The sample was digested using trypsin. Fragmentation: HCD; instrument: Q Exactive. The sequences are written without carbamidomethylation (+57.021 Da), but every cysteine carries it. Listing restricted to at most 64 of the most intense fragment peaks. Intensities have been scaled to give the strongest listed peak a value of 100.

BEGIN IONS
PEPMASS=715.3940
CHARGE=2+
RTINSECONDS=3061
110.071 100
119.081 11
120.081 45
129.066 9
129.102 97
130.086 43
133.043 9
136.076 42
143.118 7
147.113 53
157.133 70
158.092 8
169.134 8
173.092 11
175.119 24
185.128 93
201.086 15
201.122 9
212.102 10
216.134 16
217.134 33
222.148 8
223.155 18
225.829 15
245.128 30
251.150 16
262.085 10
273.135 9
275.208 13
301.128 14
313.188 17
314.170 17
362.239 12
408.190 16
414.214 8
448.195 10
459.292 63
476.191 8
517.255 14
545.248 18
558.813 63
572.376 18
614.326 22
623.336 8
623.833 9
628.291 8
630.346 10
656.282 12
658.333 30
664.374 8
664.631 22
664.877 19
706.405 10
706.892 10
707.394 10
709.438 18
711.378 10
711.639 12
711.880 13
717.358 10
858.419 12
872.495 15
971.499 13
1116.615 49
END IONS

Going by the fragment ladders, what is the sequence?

The precursor appears at m/z 715.3940 with charge 2+; its neutral mass is 1428.773 Da.

The y series is read from the C-terminus and starts from water plus a proton (19.018):
y1 147.113: +128.095 = K
y2 275.208: +128.095 = K
y3 362.239: +87.031 = S
y4 459.292: +97.053 = P
y5 572.376: +113.084 = L/I
y6 709.438: +137.062 = H
y7 872.495: +163.057 = Y
y9 1116.615: +244.120 = possibly F + P, or L/I + M (order not shown)
From the final y ion to the full peptide (MH+): 313.17 = residues not identified by this step

b series, reading in from the N-terminus, initial value a proton (1.007):
b2 185.128: +184.121 = possibly A + L/I (order not shown)
b3 314.170: +129.042 = E
b ion 858.419: +544.249 = residues not identified by this step
b ion 971.499: +113.080 = L/I

Reading, N- to C-terminus: [184.121]E[244.120]YHLPSKK (unresolved stretches are given as masses). Each L may be isoleucine.

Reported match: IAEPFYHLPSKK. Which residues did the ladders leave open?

IA accounts for the 184.121 gap (calc. 184.121).
PF accounts for the 244.120 gap (calc. 244.121).
Calculated mass 1428.777 Da; observed 1428.773 Da.

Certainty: very strong, 99%
Assignments: 147.113 [y1], 275.208 [y2], 362.239 [y3], 459.292 [y4], 572.376 [y5], 709.438 [y6], 872.495 [y7], 1116.615 [y9], 558.813 [y9^2+], 623.336 [y10^2+], 185.128 [b2], 314.170 [b3], 858.419 [b7], 971.499 [b8], 129.102 [y1-H2O], 130.086 [y1-NH3], 614.326 [y10-H2O^2+], 157.133 [a2], 173.092 [internal-AE-CO], 201.086 [internal-AE], 216.134 [internal-SK], 217.134 [internal-PF-CO], 223.155 [internal-HL-CO], 245.128 [internal-PF], 251.150 [internal-HL], 273.135 [internal-YH-CO], 301.128 [internal-YH], 313.188 [internal-PSK], 408.190 [internal-PFY], 414.214 [internal-YHL], 448.195 [internal-FYH], 545.248 [internal-PFYH], 658.333 [internal-PFYHL], 110.071 [Imm-H], 120.081 [Imm-F], 136.076 [Imm-Y], 623.833 [y10^2+ iso1]